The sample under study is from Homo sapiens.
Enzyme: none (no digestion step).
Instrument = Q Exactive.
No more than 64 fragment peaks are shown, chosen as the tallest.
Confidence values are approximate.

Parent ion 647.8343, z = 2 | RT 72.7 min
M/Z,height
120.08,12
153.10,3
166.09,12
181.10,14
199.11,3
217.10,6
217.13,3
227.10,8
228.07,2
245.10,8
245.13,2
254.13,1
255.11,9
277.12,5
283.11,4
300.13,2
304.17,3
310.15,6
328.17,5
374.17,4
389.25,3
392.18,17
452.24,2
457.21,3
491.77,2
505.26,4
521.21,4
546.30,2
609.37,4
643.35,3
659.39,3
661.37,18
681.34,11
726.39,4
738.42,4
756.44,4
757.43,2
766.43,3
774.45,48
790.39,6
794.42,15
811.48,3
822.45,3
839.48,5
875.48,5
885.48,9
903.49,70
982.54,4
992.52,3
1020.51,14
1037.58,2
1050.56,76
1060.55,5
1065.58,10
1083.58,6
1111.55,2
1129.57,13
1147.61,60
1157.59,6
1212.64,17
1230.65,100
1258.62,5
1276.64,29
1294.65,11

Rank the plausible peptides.
1. M(+15.99)PFEIRLPEF - confident, 99%

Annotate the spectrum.
166.09: y1 +F, 392.18: y3 +PE, 505.26: y4 +L, 661.37: y5 +R, 774.45: y6 +I, 1050.56: y8 +FE, 1147.61: y9 +P, 245.10: b2 +M(+15.99)P, 521.21: b4 +FE, 790.39: b6 +IR, 452.24: b7^2 +L, 1129.57: b9 +PE, 277.12: y2-18, 374.17: y3-18, 643.35: y5-18, 756.44: y6-18, 181.10: b2-64, 328.17: b3-64, 457.21: b4-64, 726.39: b6-64, 839.48: b7-64, 1065.58: b9-64, 1111.55: b9-18, 217.10: a2, 1294.65: precursor, 199.11: int. PE-28, 217.13: int. PF-28, 227.10: int. PE, 245.13: int. PF, 546.30: int. FEIR, 120.08: immonium F

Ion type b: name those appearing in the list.
b2, b4, b6, b7 and b9.

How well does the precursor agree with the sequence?
A theoretical m/z of 647.8286 puts the error at +8.7 ppm.